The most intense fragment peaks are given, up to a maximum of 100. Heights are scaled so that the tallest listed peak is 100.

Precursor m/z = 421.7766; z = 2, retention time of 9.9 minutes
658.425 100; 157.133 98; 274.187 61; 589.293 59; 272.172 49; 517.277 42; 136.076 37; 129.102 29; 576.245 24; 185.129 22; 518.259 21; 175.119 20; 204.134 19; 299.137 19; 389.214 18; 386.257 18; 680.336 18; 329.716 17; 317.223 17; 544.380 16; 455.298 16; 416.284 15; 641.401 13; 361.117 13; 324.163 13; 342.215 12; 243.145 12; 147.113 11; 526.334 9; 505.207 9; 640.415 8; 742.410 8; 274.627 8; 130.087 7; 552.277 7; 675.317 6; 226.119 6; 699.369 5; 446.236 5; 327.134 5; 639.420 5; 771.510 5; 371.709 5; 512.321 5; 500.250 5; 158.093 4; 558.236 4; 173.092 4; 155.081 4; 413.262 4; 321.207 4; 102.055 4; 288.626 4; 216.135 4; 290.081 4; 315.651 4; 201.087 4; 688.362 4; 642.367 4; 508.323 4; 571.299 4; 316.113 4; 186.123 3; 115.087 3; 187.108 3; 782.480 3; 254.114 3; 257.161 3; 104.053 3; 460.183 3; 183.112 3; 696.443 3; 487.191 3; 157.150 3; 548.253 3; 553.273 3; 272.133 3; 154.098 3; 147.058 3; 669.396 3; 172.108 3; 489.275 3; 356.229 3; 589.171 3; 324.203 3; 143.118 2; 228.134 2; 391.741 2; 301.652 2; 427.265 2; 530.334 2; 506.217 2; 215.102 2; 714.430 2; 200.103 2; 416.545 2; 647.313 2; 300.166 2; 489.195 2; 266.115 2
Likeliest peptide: AINKVLGK (confidence 0.99)
Mass error: +0.1 ppm | Bonds covered: 7 of 7 | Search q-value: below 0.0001 | Species: Akkermansia muciniphila | Precursor neutral mass: 841.539 Da | Order not fixed by the main ion series: none
What each peak is:
- y1, 147.11
- y2, 204.13
- y3, 317.22
- y4, 416.28
- y5, 544.38
- y6, 658.43
- y6^2+, 329.72
- y7, 771.51
- y7^2+, 386.26
- b2, 185.13
- b4, 427.27
- b5, 526.33
- b6, 639.42
- b7, 696.44
- y1-H2O, 129.10
- y1-NH3, 130.09
- y2-H2O, 186.12
- y2-NH3, 187.11
- y6-NH3, 641.40
- y6-NH3^2+, 321.21
- b5-H2O, 508.32
- a2, 157.13
- parent-NH3^2+, 413.26
- NKV internal, 342.22
- INK internal, 356.23
- INKV internal, 455.30

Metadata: Sampled organism(s): Akkermansia muciniphila ATCC BAA-835. Conditions of this sample: strain: MucT (ATCC BAA-835); material: cells; medium: basal medium; treatment: vehicle control; time: 12 h. Peptides were generated by digestion with trypsin. Fragmentation by HCD; spectra measured on Orbitrap Exploris 480.